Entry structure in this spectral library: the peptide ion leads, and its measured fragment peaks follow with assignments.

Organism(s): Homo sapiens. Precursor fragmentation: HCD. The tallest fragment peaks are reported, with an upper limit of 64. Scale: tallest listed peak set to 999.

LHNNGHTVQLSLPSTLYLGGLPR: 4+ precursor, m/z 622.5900
136.076 357 immonium Y
167.083 26 int(PS-18)
175.120 36 y1
185.093 13 int(PS)
214.119 50
215.141 12 int(TL)
249.161 74 int(LY-28)
250.120 123
251.152 43 b2
255.146 98 y2-17
268.130 133 int(PST-18)
272.172 72 y2
277.155 32 int(LY)
286.141 27 int(PST)
306.697 40 y6(2+)
363.203 13
371.231 13
381.214 42
385.256 26 y3
388.229 12 y7(2+)
399.224 26 int(LPST)
442.279 194 y4
499.301 999 y5
501.246 79 b9(2+)
521.945 25
527.942 41
534.287 14
537.293 13
543.798 13
550.305 52
557.794 61 b10(2+)
592.305 250 b11-18(2+)
601.310 165 b11(2+)
612.385 432 y6
634.851 26
640.336 13
644.358 28
648.847 373 b12-18(2+)
657.853 172 b12(2+)
705.361 55
706.380 39 b13(2+)
740.887 57 b14-18(2+)
749.893 25 b14(2+)
775.449 309 y7
782.406 127
791.412 210 b15-18(2+)
800.419 60 b15(2+)
818.442 62
838.948 23
839.455 31
847.953 130 b16-18(2+)
856.961 80 b16(2+)
873.435 34 b8
888.533 27 y8
919.494 63
938.491 36 b17(2+)
1001.501 25 b9
1032.574 56
1114.581 33 b10
1183.592 36 b11-18
1201.589 23
1296.689 74 b12-18
1314.698 171 b12
1317.699 13
Probability correct: 99%

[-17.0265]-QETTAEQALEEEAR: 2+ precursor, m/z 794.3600
120.081 61
129.102 121
147.113 54
158.092 40 y1-17
167.081 119
171.113 36
173.093 52 int(TA)
175.072 40
175.120 207 y1
185.092 161
201.087 115 int(AE)
201.124 38
240.098 59 int(EQ-18)
241.081 100 b2
246.156 339 y2
258.109 46 int(EQ)
298.141 35
302.135 66 int(TAE)
311.135 38 int(AEQ-18)
315.167 39
324.119 44 b3-18
329.146 123 int(AEQ)
342.129 107 b3
375.198 232 y3
377.203 57
381.142 135
397.172 62
399.153 106
403.187 33
407.156 783
407.206 42
425.167 999 b4-18
443.175 288 b4
480.243 34
486.227 63 y4-18
496.204 711 b5-18
504.241 522 y4
514.215 249 b5
553.259 43
615.276 61 y5-18
625.245 43 b6-18
633.286 628 y5
643.260 159 b6
643.662 35
658.316 33
686.352 45
686.848 57
709.296 36
743.927 33
746.369 811 y6
777.377 37
811.432 54
817.404 821 y7
842.357 328 b8
878.412 96
927.451 94 y8-18
928.444 277 y8-17
945.463 739 y8
1056.500 52 y9-18
1057.498 60 y9-18 13C
1074.506 788 y9
1145.543 362 y10
1148.811 40
1173.569 52
Probability correct: 99%